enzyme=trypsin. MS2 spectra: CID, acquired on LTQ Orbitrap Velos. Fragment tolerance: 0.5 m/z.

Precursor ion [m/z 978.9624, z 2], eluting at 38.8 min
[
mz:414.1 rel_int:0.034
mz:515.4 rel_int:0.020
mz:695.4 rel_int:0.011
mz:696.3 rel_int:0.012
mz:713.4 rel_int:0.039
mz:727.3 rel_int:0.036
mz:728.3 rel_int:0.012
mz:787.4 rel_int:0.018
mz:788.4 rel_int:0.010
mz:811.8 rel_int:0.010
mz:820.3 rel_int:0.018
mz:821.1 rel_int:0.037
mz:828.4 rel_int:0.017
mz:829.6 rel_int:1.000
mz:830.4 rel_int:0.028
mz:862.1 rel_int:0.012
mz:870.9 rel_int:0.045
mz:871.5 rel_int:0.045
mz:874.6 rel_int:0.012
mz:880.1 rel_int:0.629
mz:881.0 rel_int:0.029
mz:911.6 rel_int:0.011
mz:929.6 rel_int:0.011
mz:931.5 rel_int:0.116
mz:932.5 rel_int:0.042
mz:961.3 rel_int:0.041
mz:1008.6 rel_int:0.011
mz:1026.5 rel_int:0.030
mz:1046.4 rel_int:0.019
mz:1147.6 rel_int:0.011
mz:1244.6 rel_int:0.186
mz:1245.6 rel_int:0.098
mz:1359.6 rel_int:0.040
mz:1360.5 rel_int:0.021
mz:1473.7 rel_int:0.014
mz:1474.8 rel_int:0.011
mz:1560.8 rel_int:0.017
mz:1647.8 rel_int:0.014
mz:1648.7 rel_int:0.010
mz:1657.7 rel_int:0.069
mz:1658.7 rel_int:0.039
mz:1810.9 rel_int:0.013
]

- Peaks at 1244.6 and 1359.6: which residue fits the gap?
  That is a gap of 115.0, so it matches aspartate (D) (residue mass 115.0).

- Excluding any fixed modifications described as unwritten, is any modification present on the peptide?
  No modification to report.

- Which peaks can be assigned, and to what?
  y6: 787.4
y8 +GS: 931.5
y11 +PTD: 1244.6
y12 +D: 1359.6
y15 +PSN: 1657.7
y15++: 829.6
y16++ +T: 880.1
b7: 713.4
b10 +PTD: 1026.5
b16: 1647.8
b17 +Y: 1810.9
y16-H2O++: 870.9
b7-NH3: 696.3
y6 M+1: 788.4
y8 M+1: 932.5
y11 M+1: 1245.6
y12 M+1: 1360.5
b16 M+1: 1648.7
y15 M+1: 1658.7

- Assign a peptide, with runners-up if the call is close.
  VVTPSNDPTDGSSNYLYK
Certainty: 99%

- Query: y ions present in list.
  y6, y8, y11, y12, y15 and y16.

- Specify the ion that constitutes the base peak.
  Peak m/z 829.6 -> y15++: the last 15 residues (PSNDPTDGSSNYLYK), charge 2+.

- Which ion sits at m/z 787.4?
  You are looking at y6 at m/z 787.4, which corresponds to the last 6 residues (SNYLYK), charge 1+.

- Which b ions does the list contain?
  b7, b10, b16 and b17.